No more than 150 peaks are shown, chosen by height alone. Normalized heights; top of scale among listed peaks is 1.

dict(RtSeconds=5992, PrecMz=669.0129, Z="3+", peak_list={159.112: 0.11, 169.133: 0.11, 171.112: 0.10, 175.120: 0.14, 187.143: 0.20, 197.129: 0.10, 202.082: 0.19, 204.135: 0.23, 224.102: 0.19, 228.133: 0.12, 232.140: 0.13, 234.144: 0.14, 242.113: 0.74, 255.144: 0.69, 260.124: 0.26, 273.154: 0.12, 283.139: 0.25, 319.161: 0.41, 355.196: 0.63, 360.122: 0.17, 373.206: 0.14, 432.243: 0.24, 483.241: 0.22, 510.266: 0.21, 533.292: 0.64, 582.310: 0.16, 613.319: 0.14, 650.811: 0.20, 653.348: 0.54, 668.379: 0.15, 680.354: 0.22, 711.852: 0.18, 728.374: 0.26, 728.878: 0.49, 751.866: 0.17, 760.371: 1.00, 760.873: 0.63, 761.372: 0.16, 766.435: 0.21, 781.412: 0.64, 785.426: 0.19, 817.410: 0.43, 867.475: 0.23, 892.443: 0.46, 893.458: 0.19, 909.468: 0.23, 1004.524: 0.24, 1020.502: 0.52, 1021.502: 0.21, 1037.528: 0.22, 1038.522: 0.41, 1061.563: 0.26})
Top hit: ASTIIPDM(+15.99)VGHTIAVHNGR [0.99]
Chemical formula: C85H141N27O27S; Share of listed intensity explained: 48%; Backbone bonds with an ion: 13 of 18; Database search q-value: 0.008; Order not shown by the fragments: A1-T3, D7-V9, H16-N17
Ions assigned: 175.120 = y1 | 232.140 = y2 | 242.113 = b3-H2O | 260.124 = b3 | 355.196 = b4-H2O | 360.122 = int. PDM(+15.99) | 373.206 = b4 | 483.241 = y4 | 582.310 = y5 | 653.348 = y6 | 680.354 = b7-H2O | 711.852 = y13²⁺ | 728.374 = y14-CH4SO²⁺ | 751.866 = y14-NH3²⁺ | 760.371 = y14²⁺ | 760.873 = y14²⁺ 13C | 761.372 = y14²⁺ 13C2 | 766.435 = y7 | 781.412 = b8-CH4SO | 867.475 = y8 | 1004.524 = y9 | 1061.563 = y10

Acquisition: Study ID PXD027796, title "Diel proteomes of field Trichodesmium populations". Field populations of the nitrogen-fixing cyanobacterium Trichodesmium were sampled over a diel cycle in the subtropical Atlantic to follow day-night oscillations of the proteome. Colonies were collected in biological triplicate at several time points, and the study asks how photosynthesis and nitrogen fixation can occur together during the day. Sample details: organism: Trichodesmium; material: colonies of mixed morphology; setting: open ocean surface, subtropical Atlantic; extract: SDS protein extract, tryptic digest. The protease used was trypsin. Data were collected on Q Exactive HF.